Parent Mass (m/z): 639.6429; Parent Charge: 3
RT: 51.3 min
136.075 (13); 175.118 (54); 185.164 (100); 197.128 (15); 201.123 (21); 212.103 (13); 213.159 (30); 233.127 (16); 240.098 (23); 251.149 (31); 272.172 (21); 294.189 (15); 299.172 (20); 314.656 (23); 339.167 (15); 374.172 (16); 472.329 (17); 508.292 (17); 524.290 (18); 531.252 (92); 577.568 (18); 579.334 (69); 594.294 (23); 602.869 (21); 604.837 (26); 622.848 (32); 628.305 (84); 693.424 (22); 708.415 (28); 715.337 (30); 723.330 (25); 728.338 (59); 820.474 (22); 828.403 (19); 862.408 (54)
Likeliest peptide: LHFSDQVEVFSPPGSDR
ID confidence: probable
Chemical formula: C85H125N23O28; Error: +0.2 ppm; Share of listed intensity explained: 40%; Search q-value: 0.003; From protein: Collagen alpha-2(VI) chain (COL6A2, P12110); Position in protein: 99-115; Precursor neutral mass: 1915.907 Da; Cleavage: one end was not made by the enzyme; Order not fixed by the main ion series: L1-H2, F3-Q6, V7-V9, P13-D16
Assignments: y5 (531.252), y6 (628.305), b6 (728.338), y1 (175.118), y8 (862.408), b2 (251.149), y7 (715.337), y6^2 (314.656), internal SPPG (339.167)

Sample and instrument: The analysed material came from Homo sapiens. Sample conditions: material: skin, forearm (sun-exposed). Enzyme: trypsin. Which instrument? LTQ Orbitrap Velos.